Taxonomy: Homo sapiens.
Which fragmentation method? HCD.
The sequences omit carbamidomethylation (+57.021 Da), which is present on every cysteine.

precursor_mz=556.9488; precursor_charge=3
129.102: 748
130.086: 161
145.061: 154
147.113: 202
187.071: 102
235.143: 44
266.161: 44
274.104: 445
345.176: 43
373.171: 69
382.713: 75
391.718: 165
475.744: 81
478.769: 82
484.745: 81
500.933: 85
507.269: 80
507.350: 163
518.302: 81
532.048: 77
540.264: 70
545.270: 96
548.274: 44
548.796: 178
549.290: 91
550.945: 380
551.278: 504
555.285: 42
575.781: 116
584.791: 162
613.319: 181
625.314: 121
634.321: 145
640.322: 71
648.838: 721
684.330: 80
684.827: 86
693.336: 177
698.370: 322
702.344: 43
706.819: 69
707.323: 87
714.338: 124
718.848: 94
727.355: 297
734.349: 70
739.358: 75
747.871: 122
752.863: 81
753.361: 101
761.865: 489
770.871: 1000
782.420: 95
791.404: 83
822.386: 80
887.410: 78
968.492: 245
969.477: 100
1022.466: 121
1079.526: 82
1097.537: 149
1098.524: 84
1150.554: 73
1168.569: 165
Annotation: 147.11 (y(1) +K); 555.29 (y(5)); 782.42 (y(7) +AR); 391.72 (y(7)(2+)); 968.49 (y(9) +GE); 484.75 (y(9)(2+)); 1097.54 (y(10) +E); 1168.57 (y(11) +A); 584.79 (y(11)(2+)); 634.32 (y(12)(2+) +V); 727.36 (y(14)(2+) +GE); 770.87 (y(15)(2+) +S); 887.41 (b(9)); 693.34 (b(14)(2+)); 761.87 (b(15)(2+) +H); 129.10 (y(1)-H2O); 130.09 (y(1)-NH3); 266.16 (y(2)-H2O); 382.71 (y(7)-H2O(2+)); 475.74 (y(9)-H2O(2+)); 1079.53 (y(10)-H2O); 540.26 (y(10)-H2O(2+)); 1150.55 (y(11)-H2O); 575.78 (y(11)-H2O(2+)); 625.31 (y(12)-H2O(2+)); 718.85 (y(14)-NH3(2+)); 684.83 (b(14)-NH3(2+)); 752.86 (b(15)-H2O(2+)); 753.36 (b(15)-NH3(2+)); 550.95 (precursor-H2O(3+)); 551.28 (precursor-NH3(3+)); 145.06 (int SG); 187.07 (int GE); 274.10 (int SGE); 373.17 (int SGEV)
Matches:
1. KSGEVAEGEARSPSHK [almost certain, 99%]
PTMs: none; Elemental formula: C68H113N23O26; Precursor error: +1.1 ppm; Matched intensity: 67%; Bond coverage: 10 of 15; Precursor neutral mass: 1667.825 Da; Order not shown by the fragments: G3-E4, G8-E9, A10-R11, S12-S14